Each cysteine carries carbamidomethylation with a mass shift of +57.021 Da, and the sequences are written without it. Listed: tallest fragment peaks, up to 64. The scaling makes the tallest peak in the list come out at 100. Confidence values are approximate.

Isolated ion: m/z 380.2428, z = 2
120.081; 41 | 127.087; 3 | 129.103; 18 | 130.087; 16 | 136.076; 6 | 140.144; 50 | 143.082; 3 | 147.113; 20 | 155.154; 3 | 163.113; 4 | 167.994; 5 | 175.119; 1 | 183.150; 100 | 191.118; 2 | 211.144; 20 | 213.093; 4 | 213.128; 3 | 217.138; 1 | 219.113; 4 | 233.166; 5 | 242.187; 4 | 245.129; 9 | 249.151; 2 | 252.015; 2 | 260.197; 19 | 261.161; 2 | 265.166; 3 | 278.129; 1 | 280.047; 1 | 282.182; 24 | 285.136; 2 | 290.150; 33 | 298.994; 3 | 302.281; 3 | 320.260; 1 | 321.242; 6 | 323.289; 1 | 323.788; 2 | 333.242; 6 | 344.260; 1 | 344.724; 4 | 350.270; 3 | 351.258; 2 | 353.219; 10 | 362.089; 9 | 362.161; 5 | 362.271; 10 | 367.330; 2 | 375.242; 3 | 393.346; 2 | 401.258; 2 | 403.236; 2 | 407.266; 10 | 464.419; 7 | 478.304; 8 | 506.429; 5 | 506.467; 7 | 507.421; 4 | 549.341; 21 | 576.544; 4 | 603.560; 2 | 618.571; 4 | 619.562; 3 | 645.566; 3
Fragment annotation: 120.081 imm(F) | 129.103 y1-H2O | 130.087 y1-NH3 | 143.082 AA internal | 147.113 y1 | 183.150 a2 | 191.118 AF-CO internal | 211.144 b2 | 219.113 AF internal | 233.166 FL-CO internal | 242.187 y2-H2O | 260.197 y2 | 261.161 FL internal | 282.182 b3 | 290.150 AAF internal | 353.219 b4 | 403.236 LAAF internal | 407.266 y3 | 478.304 y4 | 549.341 y5
Peptide call: [Delta:H(2)C(2)]-ALAAFLK
How sure: very likely, 85%
Alternative assignments: none close
PTMs: an acetaldehyde adduct on the N-terminus | Share of listed intensity explained: 64% | Cleavages seen: 5 of 6 | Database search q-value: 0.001 | Protein: Small ribosomal subunit protein eS19 (RPS19, P39019) | Position in protein: 17-23 | Organism: Homo sapiens | Stretches of unproven order: A1-L2

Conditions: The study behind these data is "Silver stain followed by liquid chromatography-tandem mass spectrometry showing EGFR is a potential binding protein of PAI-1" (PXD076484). organism=Homo sapiens. Sample details: strain: Panc-1; material: pancreatic ductal adenocarcinoma cells; treatment: pull-down with bait Flag-PAI-1; extract: anti-Flag immunoprecipitate. Digestion protease: trypsin. Spectra were recorded on Q Exactive Plus using HCD fragmentation.